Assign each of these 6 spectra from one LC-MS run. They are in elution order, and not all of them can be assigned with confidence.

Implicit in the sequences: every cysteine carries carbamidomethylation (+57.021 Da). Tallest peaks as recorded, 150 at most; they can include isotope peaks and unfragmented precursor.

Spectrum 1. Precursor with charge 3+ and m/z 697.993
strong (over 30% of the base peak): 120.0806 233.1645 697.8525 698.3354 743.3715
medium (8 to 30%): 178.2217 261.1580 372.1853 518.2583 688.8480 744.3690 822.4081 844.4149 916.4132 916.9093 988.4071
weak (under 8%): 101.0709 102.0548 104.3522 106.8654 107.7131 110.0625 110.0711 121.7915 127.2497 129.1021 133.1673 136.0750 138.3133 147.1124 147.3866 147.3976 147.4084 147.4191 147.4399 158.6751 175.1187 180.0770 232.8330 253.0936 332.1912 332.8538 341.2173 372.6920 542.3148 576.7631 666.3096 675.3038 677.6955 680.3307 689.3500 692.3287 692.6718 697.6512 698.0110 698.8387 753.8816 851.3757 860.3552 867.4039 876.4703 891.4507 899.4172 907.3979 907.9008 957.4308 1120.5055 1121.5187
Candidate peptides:
* FIIDDHTDYQTPQGENAK (highly likely)
Monoisotopic mass: 2090.9545 Da; Cleavages seen: 8 of 17; Precursor neutral mass: 2090.957 Da
Assignments: 101.0709 [imm. Q], 102.0548 [imm. E], 110.0711 [imm. H], 120.0806 [imm. F], 129.1021 [y1-H2O+], 136.0750 [imm. Y], 147.1124 [y1+], 233.1645 [a2+], 253.0936 [int. DH], 261.1580 [b2+], 332.1912 [y3+], 372.1853 [y7++], 372.6920 [y7++ M+1], 518.2583 [y5+], 666.3096 [b11-H2O++], 675.3038 [b11++], 692.3287 [prec-NH3+++], 692.6718 [prec-NH3+++ M+1], 743.3715 [y7+], 744.3690 [y7+ M+1], 844.4149 [y8+], 851.3757 [y15-NH3++], 907.3979 [y16-H2O++], 907.9008 [y16-NH3++], 916.4132 [y16++], 916.9093 [y16++ M+1], 957.4308 [b8+], 1120.5055 [b9+], 1121.5187 [b9+ M+1]

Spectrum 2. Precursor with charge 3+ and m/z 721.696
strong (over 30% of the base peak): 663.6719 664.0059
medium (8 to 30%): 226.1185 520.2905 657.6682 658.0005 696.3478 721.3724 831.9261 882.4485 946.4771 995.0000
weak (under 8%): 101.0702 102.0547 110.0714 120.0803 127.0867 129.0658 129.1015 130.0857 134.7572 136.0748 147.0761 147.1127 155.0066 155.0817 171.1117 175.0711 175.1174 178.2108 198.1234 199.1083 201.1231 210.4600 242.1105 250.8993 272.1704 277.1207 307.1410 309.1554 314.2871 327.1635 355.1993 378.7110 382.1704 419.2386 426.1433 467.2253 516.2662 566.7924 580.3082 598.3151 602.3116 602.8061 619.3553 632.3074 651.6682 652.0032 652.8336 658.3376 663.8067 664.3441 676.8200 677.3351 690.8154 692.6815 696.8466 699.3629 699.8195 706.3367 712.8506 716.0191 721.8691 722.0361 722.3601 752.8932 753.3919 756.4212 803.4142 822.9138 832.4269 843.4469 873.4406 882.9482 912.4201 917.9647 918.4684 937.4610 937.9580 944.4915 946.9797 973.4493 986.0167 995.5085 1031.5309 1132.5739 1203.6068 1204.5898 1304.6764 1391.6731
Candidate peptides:
* SSPGATGTLSTATSTSHVTFPR (almost certain)
Monoisotopic mass: 2162.0604 Da; Cleavages seen: 20 of 21; Precursor neutral mass: 2162.066 Da
Assignments: 101.0702 [int. GA-CO], 110.0714 [imm. H], 120.0803 [imm. F], 127.0867 [int. PG-CO], 129.0658 [int. GA], 147.0761 [a2+], 155.0817 [int. PG], 175.0711 [b2+], 175.1174 [y1+], 201.1231 [int. LS], 226.1185 [int. PGA], 242.1105 [int. SPG], 272.1704 [y2+], 327.1635 [int. PGAT], 378.7110 [y6++], 382.1704 [b5-H2O+], 419.2386 [y3+], 516.2662 [y9++], 520.2905 [y4+], 566.7924 [y10++], 602.3116 [y11++], 602.8061 [y11++ M+1], 619.3553 [y5+], 652.8336 [y12++], 663.6719 [y20+++], 664.0059 [y20+++ M+1], 664.3441 [y20+++ M+2], 692.6815 [y21+++], 696.3478 [y13++], 696.8466 [y13++ M+1], 716.0191 [prec-NH3+++], 752.8932 [y14++], 753.3919 [y14++ M+1], 756.4212 [y6+], 803.4142 [y15++], 822.9138 [y16-H2O++], 831.9261 [y16++], 832.4269 [y16++ M+1], 843.4469 [y7+], 873.4406 [y17-H2O++], 882.4485 [y17++], 882.9482 [y17++ M+1], 917.9647 [y18++], 918.4684 [y18++ M+1], 937.4610 [b20-H2O++], 937.9580 [b20-H2O++ M+1], 944.4915 [y8+], 986.0167 [y20-H2O++], 995.0000 [b21++], 995.5085 [b21++ M+1], 1203.6068 [y11+], 1304.6764 [y12+], 1391.6731 [y13+]

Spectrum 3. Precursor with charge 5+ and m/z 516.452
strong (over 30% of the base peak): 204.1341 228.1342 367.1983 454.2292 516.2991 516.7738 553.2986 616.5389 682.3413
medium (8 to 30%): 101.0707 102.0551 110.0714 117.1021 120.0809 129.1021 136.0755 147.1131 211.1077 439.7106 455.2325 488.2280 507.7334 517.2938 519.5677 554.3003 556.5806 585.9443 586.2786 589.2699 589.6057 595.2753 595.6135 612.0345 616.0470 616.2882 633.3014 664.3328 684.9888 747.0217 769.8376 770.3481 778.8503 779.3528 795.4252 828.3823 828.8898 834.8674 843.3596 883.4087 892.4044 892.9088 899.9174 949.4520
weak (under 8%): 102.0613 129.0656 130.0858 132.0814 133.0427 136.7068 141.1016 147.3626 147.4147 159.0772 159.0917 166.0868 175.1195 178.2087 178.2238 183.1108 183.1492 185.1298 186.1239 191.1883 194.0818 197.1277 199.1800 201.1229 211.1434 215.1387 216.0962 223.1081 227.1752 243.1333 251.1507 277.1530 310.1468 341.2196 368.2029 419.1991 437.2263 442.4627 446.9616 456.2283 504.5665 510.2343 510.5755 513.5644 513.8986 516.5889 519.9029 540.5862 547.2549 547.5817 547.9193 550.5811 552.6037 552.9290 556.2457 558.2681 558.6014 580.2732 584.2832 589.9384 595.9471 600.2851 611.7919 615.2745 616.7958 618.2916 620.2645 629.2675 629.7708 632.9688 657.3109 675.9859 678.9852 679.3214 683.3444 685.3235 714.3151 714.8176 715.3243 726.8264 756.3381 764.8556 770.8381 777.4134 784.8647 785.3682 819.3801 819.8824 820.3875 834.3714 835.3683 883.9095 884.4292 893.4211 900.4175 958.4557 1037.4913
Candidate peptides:
* VQLWHEEDSGHLHSQLEVSYGK (almost certain)
Monoisotopic mass: 2577.2248 Da; Cleavages seen: 11 of 21; Precursor neutral mass: 2577.224 Da
Assignments: 101.0707 [imm. Q], 102.0551 [imm. E], 110.0714 [imm. H], 129.1021 [y1-H2O+], 130.0858 [y1-NH3+], 136.0755 [imm. Y], 147.1131 [y1+], 159.0917 [imm. W], 186.1239 [y2-H2O+], 204.1341 [y2+], 211.1077 [b2-NH3+], 215.1387 [int. LE-CO], 216.0962 [int. SQ], 228.1342 [b2+], 243.1333 [int. LE], 251.1507 [int. HL], 277.1530 [y5++], 341.2196 [b3+], 367.1983 [y3+], 368.2029 [y3+ M+1], 437.2263 [int. LWH], 454.2292 [y4+], 455.2325 [y4+ M+1], 456.2283 [y4+ M+2], 510.2343 [b8-H2O++], 553.2986 [y5+], 554.3003 [y5+ M+1], 595.2753 [b15+++], 595.6135 [b15+++ M+1], 595.9471 [b15+++ M+2], 632.9688 [b16+++], 633.3014 [b16+++ M+1], 675.9859 [b17+++], 682.3413 [y6+], 683.3444 [y6+ M+1], 777.4134 [y7-H2O+], 784.8647 [b13++], 785.3682 [b13++ M+1], 795.4252 [y7+], 819.3801 [b14-H2O++], 819.8824 [b14-H2O++ M+1], 820.3875 [b14-H2O++ M+2], 828.3823 [b14++], 828.8898 [b14++ M+1], 883.4087 [b15-H2O++], 883.9095 [b15-H2O++ M+1], 892.4044 [b15++], 892.9088 [b15++ M+1], 893.4211 [b15++ M+2]

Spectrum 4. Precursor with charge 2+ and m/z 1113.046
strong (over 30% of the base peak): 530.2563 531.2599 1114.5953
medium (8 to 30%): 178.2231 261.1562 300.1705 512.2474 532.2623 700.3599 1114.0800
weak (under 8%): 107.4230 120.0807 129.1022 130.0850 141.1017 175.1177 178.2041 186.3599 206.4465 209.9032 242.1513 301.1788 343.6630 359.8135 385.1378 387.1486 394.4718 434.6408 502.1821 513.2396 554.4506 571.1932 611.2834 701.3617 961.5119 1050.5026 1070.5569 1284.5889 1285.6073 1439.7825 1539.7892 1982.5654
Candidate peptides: unknown
Precursor neutral mass: 2224.077 Da

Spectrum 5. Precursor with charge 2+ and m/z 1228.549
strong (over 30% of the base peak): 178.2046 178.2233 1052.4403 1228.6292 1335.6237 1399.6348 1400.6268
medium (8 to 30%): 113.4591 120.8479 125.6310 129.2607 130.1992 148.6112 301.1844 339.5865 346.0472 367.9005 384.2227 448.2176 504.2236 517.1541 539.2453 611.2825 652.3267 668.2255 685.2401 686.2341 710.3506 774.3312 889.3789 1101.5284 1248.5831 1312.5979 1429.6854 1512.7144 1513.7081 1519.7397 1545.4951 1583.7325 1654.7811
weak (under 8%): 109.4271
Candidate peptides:
* VNGDDDSVAALSFLYDYYM[Oxidation]GPK (almost certain)
Monoisotopic mass: 2455.0890 Da; Cleavages seen: 11 of 21; Precursor neutral mass: 2455.083 Da
Assignments: 301.1844 [y3+], 384.2227 [y4-CH4SO+], 448.2176 [y4+], 539.2453 [int. FLYD], 611.2825 [y5+], 685.2401 [b7-H2O+], 686.2341 [b7-NH3+], 710.3506 [y6-CH4SO+], 774.3312 [y6+], 889.3789 [y7+], 1052.4403 [y8+], 1101.5284 [y9-CH4SO+], 1248.5831 [y10-CH4SO+], 1312.5979 [y10+], 1335.6237 [y11-CH4SO+], 1399.6348 [y11+], 1400.6268 [y11+ M+1], 1512.7144 [y12+], 1513.7081 [y12+ M+1], 1519.7397 [y13-CH4SO+], 1583.7325 [y13+], 1654.7811 [y14+]

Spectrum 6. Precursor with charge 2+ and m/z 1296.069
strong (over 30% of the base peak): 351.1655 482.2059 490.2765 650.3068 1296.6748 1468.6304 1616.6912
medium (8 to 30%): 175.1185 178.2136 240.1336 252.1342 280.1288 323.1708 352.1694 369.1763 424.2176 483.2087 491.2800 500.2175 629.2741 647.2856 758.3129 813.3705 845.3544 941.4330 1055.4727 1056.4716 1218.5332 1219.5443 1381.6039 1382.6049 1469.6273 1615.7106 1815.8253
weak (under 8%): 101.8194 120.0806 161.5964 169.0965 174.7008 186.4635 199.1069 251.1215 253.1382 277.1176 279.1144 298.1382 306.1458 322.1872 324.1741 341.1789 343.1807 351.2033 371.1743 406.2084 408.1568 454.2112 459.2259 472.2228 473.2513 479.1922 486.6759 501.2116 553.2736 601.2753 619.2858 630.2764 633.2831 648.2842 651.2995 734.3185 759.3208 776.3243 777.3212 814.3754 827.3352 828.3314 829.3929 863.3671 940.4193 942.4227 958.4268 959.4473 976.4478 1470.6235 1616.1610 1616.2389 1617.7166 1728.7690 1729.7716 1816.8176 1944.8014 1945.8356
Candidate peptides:
* EPAAMFESLFSYYNQYCPAFR (almost certain)
Monoisotopic mass: 2590.1297 Da; Cleavages seen: 17 of 20; Precursor neutral mass: 2590.123 Da
Assignments: 120.0806 [imm. F], 169.0965 [int. PA], 175.1185 [y1+], 199.1069 [a2+], 240.1336 [int. PAA], 251.1215 [int. MF-CO], 277.1176 [int. FE], 279.1144 [int. MF], 280.1288 [b3-H2O+], 298.1382 [b3+], 322.1872 [y2+], 341.1789 [a4+], 351.1655 [b4-H2O+], 352.1694 [b4-H2O+ M+1], 369.1763 [b4+], 371.1743 [int. PAAM], 408.1568 [int. MFE], 472.2228 [a5+], 473.2513 [y4-NH3+], 479.1922 [int. AMFE], 482.2059 [b5-H2O+], 483.2087 [b5-H2O+ M+1], 490.2765 [y4+], 491.2800 [y4+ M+1], 500.2175 [b5+], 619.2858 [a6+], 629.2741 [b6-H2O+], 630.2764 [b6-H2O+ M+1], 633.2831 [y5-NH3+], 647.2856 [b6+], 648.2842 [b6+ M+1], 650.3068 [y5+], 651.2995 [y5+ M+1], 758.3129 [b7-H2O+], 759.3208 [b7-H2O+ M+1], 776.3243 [b7+], 777.3212 [b7+ M+1], 813.3705 [y6+], 814.3754 [y6+ M+1], 845.3544 [b8-H2O+], 863.3671 [b8+], 941.4330 [y7+], 942.4227 [y7+ M+1], 958.4268 [b9-H2O+], 976.4478 [b9+], 1055.4727 [y8+], 1056.4716 [y8+ M+1], 1218.5332 [y9+], 1219.5443 [y9+ M+1], 1381.6039 [y10+], 1382.6049 [y10+ M+1], 1468.6304 [y11+], 1469.6273 [y11+ M+1], 1470.6235 [y11+ M+2], 1615.7106 [y12+], 1616.6912 [y12+ M+1], 1617.7166 [y12+ M+2], 1728.7690 [y13+], 1729.7716 [y13+ M+1], 1815.8253 [y14+], 1816.8176 [y14+ M+1]

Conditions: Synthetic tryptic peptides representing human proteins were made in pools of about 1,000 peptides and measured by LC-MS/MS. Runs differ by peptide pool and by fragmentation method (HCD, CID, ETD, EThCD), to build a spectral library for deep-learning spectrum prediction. Recorded for this sample: run type: standard; material: synthetic tryptic peptide pool. Spectra were acquired by HCD fragmentation; the instrument was Orbitrap Fusion ETD. Material: synthetic peptides.